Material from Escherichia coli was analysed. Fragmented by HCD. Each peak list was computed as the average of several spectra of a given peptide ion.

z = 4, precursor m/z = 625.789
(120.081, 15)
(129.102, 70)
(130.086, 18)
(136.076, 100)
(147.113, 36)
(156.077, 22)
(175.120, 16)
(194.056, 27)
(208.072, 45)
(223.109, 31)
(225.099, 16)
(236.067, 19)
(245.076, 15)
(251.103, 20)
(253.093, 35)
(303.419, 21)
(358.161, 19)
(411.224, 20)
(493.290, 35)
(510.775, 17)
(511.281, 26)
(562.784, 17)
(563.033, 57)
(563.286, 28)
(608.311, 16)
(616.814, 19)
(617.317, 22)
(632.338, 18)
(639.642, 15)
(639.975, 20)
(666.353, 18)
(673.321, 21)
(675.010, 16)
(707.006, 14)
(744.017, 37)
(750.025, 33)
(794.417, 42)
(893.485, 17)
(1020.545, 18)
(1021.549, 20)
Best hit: HN[Deamidated]ETTSC[Carbamidomethyl]KYDYDGYKILTYK
Estimated probability: 0.90
Elemental formula: C111H162N26O38S
Peaks accounted for:
m/z 136.076: Imm-Y
m/z 129.102: y1-H2O
m/z 147.113: y1
m/z 493.290: y8++
m/z 253.093: b2
m/z 750.025: y18+++
m/z 673.321: y16+++
m/z 639.975: y15+++ M+1
m/z 411.224: y3
m/z 236.067: b2-NH3
m/z 632.338: y10++
m/z 130.086: y1-NH3
m/z 225.099: a2
m/z 639.642: y15+++
m/z 707.006: y17+++